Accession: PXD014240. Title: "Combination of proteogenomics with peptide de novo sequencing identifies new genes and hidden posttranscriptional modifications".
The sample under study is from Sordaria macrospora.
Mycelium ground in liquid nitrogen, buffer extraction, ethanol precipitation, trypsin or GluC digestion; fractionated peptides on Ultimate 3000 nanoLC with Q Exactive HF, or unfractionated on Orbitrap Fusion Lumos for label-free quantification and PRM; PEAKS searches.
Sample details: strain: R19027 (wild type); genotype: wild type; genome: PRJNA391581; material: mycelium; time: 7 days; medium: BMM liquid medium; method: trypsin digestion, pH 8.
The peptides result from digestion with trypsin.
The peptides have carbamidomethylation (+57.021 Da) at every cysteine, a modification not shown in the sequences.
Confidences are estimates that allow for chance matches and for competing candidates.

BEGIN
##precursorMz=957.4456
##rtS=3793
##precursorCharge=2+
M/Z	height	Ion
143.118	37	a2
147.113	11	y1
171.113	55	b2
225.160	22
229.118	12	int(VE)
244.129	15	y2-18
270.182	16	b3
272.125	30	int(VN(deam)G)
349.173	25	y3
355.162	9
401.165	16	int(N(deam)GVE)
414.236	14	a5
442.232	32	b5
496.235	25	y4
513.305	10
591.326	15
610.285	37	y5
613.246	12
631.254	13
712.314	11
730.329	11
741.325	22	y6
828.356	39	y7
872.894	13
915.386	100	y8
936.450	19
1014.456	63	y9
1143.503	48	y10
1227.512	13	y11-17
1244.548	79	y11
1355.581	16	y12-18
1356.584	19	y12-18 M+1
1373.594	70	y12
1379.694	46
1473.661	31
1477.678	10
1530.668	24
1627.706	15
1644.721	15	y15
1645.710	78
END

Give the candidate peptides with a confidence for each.
GLVN(deam)GVETEVSSMNFSDK
Estimated probability: 85%

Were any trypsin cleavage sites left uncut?
Zero.

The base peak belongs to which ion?
Peak at m/z 915.386, assigned y8: the last 8 residues (SSMNFSDK), charge 1+.